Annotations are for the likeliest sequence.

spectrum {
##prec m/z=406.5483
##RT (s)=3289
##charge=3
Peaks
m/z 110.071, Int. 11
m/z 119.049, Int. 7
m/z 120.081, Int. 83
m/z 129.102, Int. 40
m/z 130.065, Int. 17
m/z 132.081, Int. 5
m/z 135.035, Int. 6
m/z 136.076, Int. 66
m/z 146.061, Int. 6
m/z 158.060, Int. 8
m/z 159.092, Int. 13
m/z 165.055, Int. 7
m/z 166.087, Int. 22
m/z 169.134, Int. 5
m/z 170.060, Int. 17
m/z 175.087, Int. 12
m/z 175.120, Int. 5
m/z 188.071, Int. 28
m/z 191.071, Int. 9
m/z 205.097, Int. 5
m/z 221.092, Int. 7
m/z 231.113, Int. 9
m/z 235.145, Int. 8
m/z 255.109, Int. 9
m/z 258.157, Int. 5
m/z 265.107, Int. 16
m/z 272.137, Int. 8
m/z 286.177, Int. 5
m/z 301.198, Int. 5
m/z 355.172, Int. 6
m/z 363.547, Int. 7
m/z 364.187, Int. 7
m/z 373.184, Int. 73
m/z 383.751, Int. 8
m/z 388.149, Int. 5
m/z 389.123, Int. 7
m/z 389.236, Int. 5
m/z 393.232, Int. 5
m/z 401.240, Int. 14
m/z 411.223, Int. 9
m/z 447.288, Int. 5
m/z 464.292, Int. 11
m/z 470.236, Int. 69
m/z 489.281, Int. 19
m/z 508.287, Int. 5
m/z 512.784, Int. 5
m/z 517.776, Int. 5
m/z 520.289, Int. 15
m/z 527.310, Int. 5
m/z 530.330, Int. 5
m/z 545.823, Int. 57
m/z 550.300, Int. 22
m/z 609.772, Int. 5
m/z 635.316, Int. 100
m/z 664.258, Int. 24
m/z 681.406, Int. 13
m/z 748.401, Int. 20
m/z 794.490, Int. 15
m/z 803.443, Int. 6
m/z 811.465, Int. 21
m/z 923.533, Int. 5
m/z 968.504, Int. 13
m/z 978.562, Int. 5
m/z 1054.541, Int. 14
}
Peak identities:
120.081: Imm-F
166.087: y1
258.157: b2
355.172: b3-H2O
364.187: y3
373.184: b3
470.236: b4
517.776: b9-H2O^2
520.289: y4
635.316: y5
748.401: y6
Candidate peptides: {"RTDPLDRPTF": "99%"}
Molecular formula: C53H84N16O17
Calculated mass: 1216.6200 Da
Protein: Tyrosine-protein kinase Mer (MERTK, Q12866)
Protein positions: 838-847
Protein's organism: Homo sapiens
Residues whose order the peaks leave open: R1-T2, P8-T9

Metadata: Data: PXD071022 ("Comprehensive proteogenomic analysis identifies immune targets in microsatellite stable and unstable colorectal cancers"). Source organism: Homo sapiens. Sample details: material: primary tumor tissue (colon); clinical group: colorectal adenocarcinoma; extract: HLA class I peptides (W6/32 immunoprecipitation). Which protease was used? None; the peptides were measured undigested. Instrument = Orbitrap Ascend.